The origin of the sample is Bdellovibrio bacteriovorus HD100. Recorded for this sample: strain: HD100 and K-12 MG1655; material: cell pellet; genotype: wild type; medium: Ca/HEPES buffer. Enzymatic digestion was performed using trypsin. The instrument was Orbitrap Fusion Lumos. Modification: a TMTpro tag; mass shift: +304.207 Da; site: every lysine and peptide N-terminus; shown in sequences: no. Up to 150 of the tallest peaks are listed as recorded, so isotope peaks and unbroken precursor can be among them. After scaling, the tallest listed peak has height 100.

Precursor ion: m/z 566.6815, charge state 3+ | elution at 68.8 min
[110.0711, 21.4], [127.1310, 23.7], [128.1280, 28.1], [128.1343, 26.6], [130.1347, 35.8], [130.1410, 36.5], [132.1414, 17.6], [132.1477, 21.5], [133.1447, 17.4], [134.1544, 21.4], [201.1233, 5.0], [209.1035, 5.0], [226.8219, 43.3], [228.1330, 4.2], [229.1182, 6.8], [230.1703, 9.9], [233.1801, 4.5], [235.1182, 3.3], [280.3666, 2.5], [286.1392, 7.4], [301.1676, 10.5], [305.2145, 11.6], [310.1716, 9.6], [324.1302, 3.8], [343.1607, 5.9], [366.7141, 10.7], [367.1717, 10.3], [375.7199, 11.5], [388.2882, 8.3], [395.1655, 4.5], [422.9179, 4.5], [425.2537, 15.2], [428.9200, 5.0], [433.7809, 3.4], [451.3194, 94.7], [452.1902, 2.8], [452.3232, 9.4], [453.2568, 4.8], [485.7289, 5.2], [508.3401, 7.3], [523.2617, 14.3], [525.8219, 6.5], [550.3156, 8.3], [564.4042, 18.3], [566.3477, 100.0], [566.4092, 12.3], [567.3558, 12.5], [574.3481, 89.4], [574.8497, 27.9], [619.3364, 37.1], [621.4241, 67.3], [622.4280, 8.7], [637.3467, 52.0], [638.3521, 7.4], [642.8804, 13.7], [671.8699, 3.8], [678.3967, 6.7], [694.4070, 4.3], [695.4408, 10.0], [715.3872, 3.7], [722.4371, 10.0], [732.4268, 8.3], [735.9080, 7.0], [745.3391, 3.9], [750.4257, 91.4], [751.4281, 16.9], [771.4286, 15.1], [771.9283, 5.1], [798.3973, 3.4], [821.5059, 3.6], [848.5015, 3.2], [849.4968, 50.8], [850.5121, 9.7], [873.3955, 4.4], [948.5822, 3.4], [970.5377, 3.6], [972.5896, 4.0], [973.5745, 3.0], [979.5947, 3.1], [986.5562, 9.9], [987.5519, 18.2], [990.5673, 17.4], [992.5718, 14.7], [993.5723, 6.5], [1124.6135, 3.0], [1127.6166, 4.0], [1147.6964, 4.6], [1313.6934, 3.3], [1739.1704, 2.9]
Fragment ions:
451.3194	y1 +K
564.4042	y2 +L
621.4241	y3 +G
550.3156	b3 +GST
637.3467	b4 +S
750.4257	b5 +L
849.4968	b6 +V
619.3364	b4-H2O
732.4268	b5-H2O
722.4371	a5
821.5059	a6
201.1233	int. SL
229.1182	int. VE
286.1392	int. VEG
305.2145	whole tag
127.1310	tag reporter
128.1280	tag reporter
128.1343	tag reporter
130.1347	tag reporter
130.1410	tag reporter
132.1414	tag reporter
132.1477	tag reporter
133.1447	tag reporter
134.1544	tag reporter
452.3232	y1 isotope
622.4280	y3 isotope
638.3521	b4 isotope
751.4281	b5 isotope
Candidate peptides:
#1 GSTSLVVEGLK, 0.99
Modified residues: only the fixed ones
Chemical formula: C63[13C]14H134N14[15N]4O23
Precursor mass error: +0.4 ppm
Bond coverage: 7 of 10
From protein: Heme biosynthesis (Bd3357, Q6MI22)
Organism: Bdellovibrio bacteriovorus